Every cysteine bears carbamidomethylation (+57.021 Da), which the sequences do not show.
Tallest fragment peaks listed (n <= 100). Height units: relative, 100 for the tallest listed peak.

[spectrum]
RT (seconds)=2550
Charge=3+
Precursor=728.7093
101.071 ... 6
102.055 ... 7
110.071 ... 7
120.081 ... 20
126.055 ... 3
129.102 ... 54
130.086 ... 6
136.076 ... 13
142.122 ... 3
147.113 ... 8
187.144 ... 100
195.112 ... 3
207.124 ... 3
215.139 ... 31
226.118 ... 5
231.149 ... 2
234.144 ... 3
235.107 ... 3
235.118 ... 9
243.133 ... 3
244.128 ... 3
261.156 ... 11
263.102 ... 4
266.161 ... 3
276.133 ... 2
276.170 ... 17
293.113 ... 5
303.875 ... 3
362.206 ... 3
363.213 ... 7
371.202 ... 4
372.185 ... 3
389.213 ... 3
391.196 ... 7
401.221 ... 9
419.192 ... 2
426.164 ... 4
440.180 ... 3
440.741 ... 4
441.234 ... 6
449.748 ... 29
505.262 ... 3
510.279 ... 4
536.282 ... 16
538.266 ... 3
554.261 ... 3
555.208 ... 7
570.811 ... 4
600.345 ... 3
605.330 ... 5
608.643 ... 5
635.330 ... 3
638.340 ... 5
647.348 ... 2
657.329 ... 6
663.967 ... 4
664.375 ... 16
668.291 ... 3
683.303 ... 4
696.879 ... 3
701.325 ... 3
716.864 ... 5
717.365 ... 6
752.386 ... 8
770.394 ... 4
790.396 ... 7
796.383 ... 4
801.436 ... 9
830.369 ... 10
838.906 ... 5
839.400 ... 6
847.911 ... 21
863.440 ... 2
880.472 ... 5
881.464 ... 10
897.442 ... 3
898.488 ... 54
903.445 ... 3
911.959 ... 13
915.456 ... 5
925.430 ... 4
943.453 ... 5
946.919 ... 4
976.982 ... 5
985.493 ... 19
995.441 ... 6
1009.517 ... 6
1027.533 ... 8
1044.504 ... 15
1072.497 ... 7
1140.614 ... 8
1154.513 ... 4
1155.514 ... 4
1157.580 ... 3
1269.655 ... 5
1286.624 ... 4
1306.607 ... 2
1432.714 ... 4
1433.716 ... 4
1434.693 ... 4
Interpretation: TIFKDFYELEPHKFQNK
Confidence: 99%
Modifications: none | Chemical formula: C104H150N24O28 | Theoretical neutral mass: 2183.1051 Da | Error: +0.4 ppm | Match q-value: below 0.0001 | Order not fixed by the main ion series: T1-I2
Peak identities: 101.071 (immonium Q) | 102.055 (immonium E) | 110.071 (immonium H) | 120.081 (immonium F) | 129.102 (y1-H2O) | 130.086 (y1-NH3) | 136.076 (immonium Y) | 147.113 (y1) | 187.144 (a2) | 195.112 (y3²⁺) | 207.124 (internal-PH-CO) | 215.139 (b2) | 235.107 (internal-DF-CO) | 235.118 (internal-PH) | 243.133 (internal-EL) | 244.128 (y2-NH3) | 261.156 (y2) | 263.102 (internal-DF) | 266.161 (internal-HK) | 276.133 (internal-FQ) | 276.170 (internal-FK) | 293.113 (internal-YE) | 362.206 (b3) | 363.213 (internal-PHK) | 371.202 (y3-H2O) | 372.185 (y3-NH3) | 389.213 (y3) | 391.196 (internal-FKD) | 401.221 (y6²⁺) | 426.164 (internal-DFY) | 440.180 (internal-FYE) | 441.234 (y7-NH3²⁺) | 449.748 (y7²⁺) | 505.262 (y8-H2O²⁺) | 510.279 (internal-PHKF) | 536.282 (y4) | 538.266 (internal-FKDF) | 554.261 (internal-KDFY) | 555.208 (internal-DFYE) | 570.811 (y9²⁺) | 605.330 (b5) | 635.330 (y10²⁺) | 638.340 (internal-PHKFQ) | 647.348 (y5-NH3) | 657.329 (y15³⁺) | 664.375 (y5) | 716.864 (y11²⁺) | 717.365 (y11²⁺+i) | 752.386 (internal-PHKFQN) | 790.396 (y12²⁺) | 801.436 (y6) | 838.906 (y13-H2O²⁺) | 839.400 (y13-NH3²⁺) | 847.911 (y13²⁺) | 881.464 (y7-NH3) | 897.442 (b7-H2O) | 898.488 (y7) | 903.445 (y14-NH3²⁺) | 911.959 (y14²⁺) | 915.456 (b7) | 976.982 (y15-NH3²⁺) | 985.493 (y15²⁺) | 1009.517 (y8-H2O) | 1027.533 (y8) | 1044.504 (b8) | 1140.614 (y9) | 1157.580 (b9) | 1269.655 (y10) | 1286.624 (b10) | 1432.714 (y11) | 1433.716 (y11+i)

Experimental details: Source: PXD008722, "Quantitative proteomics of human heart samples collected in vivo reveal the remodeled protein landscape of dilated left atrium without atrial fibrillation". The sample was taken from Homo sapiens. The sample: material: right atrium biopsy; clinical group: mitral valve regurgitation; fraction: 5. The peptides result from digestion with trypsin. Fragment spectra were generated by HCD and measured on Q Exactive.